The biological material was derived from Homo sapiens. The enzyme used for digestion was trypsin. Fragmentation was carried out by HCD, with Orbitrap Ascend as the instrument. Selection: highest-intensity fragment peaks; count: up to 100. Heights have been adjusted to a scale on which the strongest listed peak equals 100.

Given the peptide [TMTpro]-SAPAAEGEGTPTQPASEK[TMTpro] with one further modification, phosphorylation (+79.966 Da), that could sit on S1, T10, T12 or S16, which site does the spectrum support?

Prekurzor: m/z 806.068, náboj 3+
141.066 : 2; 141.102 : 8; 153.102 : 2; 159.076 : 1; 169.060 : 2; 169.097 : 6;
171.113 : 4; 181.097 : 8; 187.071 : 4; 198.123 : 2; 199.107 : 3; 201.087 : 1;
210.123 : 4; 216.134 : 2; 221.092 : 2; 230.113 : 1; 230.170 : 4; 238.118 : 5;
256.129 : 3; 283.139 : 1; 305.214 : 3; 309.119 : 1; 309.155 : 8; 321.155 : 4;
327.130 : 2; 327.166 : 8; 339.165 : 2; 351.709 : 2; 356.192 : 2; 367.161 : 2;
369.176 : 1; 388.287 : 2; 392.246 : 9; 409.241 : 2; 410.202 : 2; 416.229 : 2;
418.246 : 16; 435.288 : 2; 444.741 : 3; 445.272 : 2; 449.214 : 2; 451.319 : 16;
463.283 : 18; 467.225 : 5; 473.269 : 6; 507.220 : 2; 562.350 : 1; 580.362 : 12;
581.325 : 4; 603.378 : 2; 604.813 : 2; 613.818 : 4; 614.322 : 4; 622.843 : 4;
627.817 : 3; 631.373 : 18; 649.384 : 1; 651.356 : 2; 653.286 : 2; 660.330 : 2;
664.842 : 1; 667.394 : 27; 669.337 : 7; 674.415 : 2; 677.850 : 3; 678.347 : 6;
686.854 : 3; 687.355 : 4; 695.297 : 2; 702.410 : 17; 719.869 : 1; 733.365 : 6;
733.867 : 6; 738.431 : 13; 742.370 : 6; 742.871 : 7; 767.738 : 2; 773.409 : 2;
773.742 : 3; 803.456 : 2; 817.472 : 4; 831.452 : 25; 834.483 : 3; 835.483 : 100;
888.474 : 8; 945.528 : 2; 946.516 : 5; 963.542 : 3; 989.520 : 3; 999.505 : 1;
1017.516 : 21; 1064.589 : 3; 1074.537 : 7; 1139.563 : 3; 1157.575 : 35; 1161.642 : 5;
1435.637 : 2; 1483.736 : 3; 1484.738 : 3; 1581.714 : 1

The peptide is [TMTpro]-SAPAAEGEGT[Phospho]PTQPASEK[TMTpro]; the site is T10. Compatible with y8^2 at 581.325, y7 at 1064.589 and y8 at 1161.642: T10. Not compatible: T12. T10 accounts for y5^2 at 418.246, y3 at 667.394 and y5 at 835.483, which S16 cannot do. On the basis of b2 at 463.283, b6 at 831.452 and b8 at 1017.516, the site that fits is T10, not S1.

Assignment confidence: very high
Fragment ions:
835.483 → y5
1157.575 → b10-H3PO4
667.394 → y3
831.452 → b6
1017.516 → b8
463.283 → b2
631.373 → b4
702.410 → b5
451.319 → y1
418.246 → y5^2
738.431 → y4
580.362 → y2
392.246 → b1
888.474 → b7
309.155 → internal PTQ-H2O
141.102 → internal AP-CO
327.166 → internal PTQ
181.097 → internal PT-H2O
1074.537 → b9
169.097 → internal AP
473.269 → y6-H2O^2
946.516 → y6-NH3
238.118 → internal PAS-H2O
1161.642 → y8
581.325 → y8^2
817.472 → y5-H2O
171.113 → internal PT-CO
187.071 → internal EG
622.843 → y9-H3PO4^2
199.107 → internal PT
1064.589 → y7
1484.738 → b13-H3PO4+i
773.742 → parent-H3PO4^3+i
989.520 → a8
305.214 → cleaved tag
256.129 → internal PAS
1483.736 → b13-H3PO4
963.542 → y6
674.415 → a5
409.241 → y5-H2O^2
651.356 → y10-H3PO4^2
169.060 → internal EG-H2O
803.456 → a6
603.378 → a4
1435.637 → b12-H2O
945.528 → y6-H2O
445.272 → b2-H2O
141.066 → internal AS-H2O
435.288 → a2
773.409 → parent-H3PO4^3
999.505 → b8-H2O
201.087 → internal AE
159.076 → internal AS
1581.714 → b13
230.113 → internal TQ
369.176 → internal PAAE
649.384 → y3-H2O
562.350 → y2-H2O